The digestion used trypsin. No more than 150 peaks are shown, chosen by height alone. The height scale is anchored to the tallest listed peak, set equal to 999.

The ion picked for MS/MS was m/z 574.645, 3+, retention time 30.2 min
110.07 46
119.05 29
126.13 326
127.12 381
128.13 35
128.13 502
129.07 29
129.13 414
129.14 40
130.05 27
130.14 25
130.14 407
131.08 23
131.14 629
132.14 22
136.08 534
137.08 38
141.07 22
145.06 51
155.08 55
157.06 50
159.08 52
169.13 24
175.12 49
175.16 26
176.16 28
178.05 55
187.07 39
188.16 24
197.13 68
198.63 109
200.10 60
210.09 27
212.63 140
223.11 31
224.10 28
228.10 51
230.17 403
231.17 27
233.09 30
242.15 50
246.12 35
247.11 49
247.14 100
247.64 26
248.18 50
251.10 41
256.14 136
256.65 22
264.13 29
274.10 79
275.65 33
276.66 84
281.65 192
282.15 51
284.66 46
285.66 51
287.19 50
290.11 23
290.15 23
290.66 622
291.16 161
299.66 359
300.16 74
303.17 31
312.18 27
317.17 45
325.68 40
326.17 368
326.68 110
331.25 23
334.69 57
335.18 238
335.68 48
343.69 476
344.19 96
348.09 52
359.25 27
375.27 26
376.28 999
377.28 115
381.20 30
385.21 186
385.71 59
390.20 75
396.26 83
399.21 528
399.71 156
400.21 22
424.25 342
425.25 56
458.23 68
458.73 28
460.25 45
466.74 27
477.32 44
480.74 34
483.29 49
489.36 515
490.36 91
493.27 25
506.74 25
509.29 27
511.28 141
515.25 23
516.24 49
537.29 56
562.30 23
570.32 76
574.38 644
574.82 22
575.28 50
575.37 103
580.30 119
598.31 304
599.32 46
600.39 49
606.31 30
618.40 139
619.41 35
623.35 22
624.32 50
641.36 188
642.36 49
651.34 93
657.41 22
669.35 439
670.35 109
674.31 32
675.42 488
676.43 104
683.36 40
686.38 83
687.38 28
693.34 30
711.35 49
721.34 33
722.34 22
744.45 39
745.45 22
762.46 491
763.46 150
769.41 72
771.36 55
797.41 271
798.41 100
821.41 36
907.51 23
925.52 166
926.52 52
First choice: [+229.1629]-GHSSAQYSGEIK[+229.1629]
Assignment confidence: secure
Molecular formula: C69[13C]8H122N18[15N]2O24 | Theoretical neutral mass: 1720.9150 Da | Share of listed intensity explained: 76% | Bonds covered: 11 of 11 | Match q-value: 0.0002
Fragment matches: y1 at 376.28 | y2 at 489.36 | y3 at 618.40 | y4 at 675.42 | y5 at 762.46 | y6 at 925.52 | b1 at 287.19 | b2 at 424.25 | b2++ at 212.63 | b3 at 511.28 | b3++ at 256.14 | b4 at 598.31 | b4++ at 299.66 | b5 at 669.35 | b5++ at 335.18 | b6 at 797.41 | b6++ at 399.21 | b7++ at 480.74 | y1-NH3 at 359.25 | y3-H2O at 600.39 | y4-H2O at 657.41 | y5-H2O at 744.45 | y6-H2O at 907.51 | b3-H2O at 493.27 | b3-H2O++ at 247.14 | b4-H2O at 580.30 | b4-H2O++ at 290.66 | b5-H2O at 651.34 | b5-H2O++ at 326.17 | b6-H2O++ at 390.20 | b8-H2O++ at 515.25 | a2 at 396.26 | a3 at 483.29 | a4 at 570.32 | a5 at 641.36 | a6 at 769.41 | int(SA-CO) at 131.08 | int(SA-H2O) at 141.07 | int(SG) at 145.06 | int(SA) at 159.08 | int(GE) at 187.07 | int(AQ) at 200.10 | int(YS-CO) at 223.11 | int(YS-H2O) at 233.09 | int(YS) at 251.10 | int(SGE) at 274.10 | imm(H) at 110.07 | imm(Y) at 136.08 | cleaved tag at 230.17 | reporter ion at 126.13 | reporter ion at 127.12 | reporter ion at 128.13 | reporter ion at 128.13 | reporter ion at 129.13 | reporter ion at 129.14 | reporter ion at 130.14 | reporter ion at 130.14 | reporter ion at 131.14 | reporter ion isotope at 132.14 | imm(Y) isotope at 137.08 | cleaved tag isotope at 231.17 | b3-H2O++ isotope at 247.64 | b3++ isotope at 256.65 | b4-H2O++ isotope at 291.16 | b4++ isotope at 300.16 | b5-H2O++ isotope at 326.68 | b5++ isotope at 335.68 | y1 isotope at 377.28 | b6++ isotope at 399.71 | b6++ 2nd isotope at 400.21 | b2 isotope at 425.25 | y2 isotope at 490.36 | b4 isotope at 599.32 | y3 isotope at 619.41 | a5 isotope at 642.36 | b5 isotope at 670.35 | y4 isotope at 676.43 | y5-H2O isotope at 745.45 | y5 isotope at 763.46 | b6 isotope at 798.41 | y6 isotope at 926.52